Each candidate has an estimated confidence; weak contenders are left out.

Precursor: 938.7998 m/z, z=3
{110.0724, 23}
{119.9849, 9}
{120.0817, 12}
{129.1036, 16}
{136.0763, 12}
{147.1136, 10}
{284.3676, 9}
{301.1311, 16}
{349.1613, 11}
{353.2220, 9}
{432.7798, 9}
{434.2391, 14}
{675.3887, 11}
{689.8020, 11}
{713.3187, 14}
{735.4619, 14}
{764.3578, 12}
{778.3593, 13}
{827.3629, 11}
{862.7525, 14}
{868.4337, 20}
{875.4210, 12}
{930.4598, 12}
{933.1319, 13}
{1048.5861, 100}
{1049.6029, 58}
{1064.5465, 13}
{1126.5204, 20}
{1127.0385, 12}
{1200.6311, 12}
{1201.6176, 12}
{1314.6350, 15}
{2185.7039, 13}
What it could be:
  NPHYFM(+15.99)KDQYGQQLPYLAGITWK 0.90
Monoisotopic mass: 2813.3636 Da; Backbone bonds with an ion: 7 of 22; Species: Acididesulfobacillus acetoxydans; Residues whose order the peaks leave open: N1-P2, Y4-Q13, P15-L17, A18-I20, T21-W22
Fragment ions:
{110.0724, 23} [H immonium]
{119.9849, 9} [unknown]
{120.0817, 12} [F immonium]
{129.1036, 16} [y1-H2O]
{136.0763, 12} [Y immonium]
{147.1136, 10} [y1]
{284.3676, 9} [unknown]
{301.1311, 16} [unknown]
{349.1613, 11} [b3]
{353.2220, 9} [unknown]
{432.7798, 9} [unknown]
{434.2391, 14} [y3]
{675.3887, 11} [y6]
{689.8020, 11} [unknown]
{713.3187, 14} [unknown]
{735.4619, 14} [unknown]
{764.3578, 12} [unknown]
{778.3593, 13} [unknown]
{827.3629, 11} [b13^2]
{862.7525, 14} [unknown]
{868.4337, 20} [y21^3]
{875.4210, 12} [unknown]
{930.4598, 12} [unknown]
{933.1319, 13} [prec-NH3^3]
{1048.5861, 100} [y9]
{1049.6029, 58} [unknown]
{1064.5465, 13} [unknown]
{1126.5204, 20} [unknown]
{1127.0385, 12} [unknown]
{1200.6311, 12} [unknown]
{1201.6176, 12} [unknown]
{1314.6350, 15} [unknown]
{2185.7039, 13} [unknown]

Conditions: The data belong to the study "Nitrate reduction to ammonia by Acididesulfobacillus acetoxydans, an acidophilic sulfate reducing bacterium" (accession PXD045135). This sample is of Acididesulfobacillus acetoxydans origin. Digestion protease: trypsin. Acquired on Orbitrap Exploris 480 with HCD.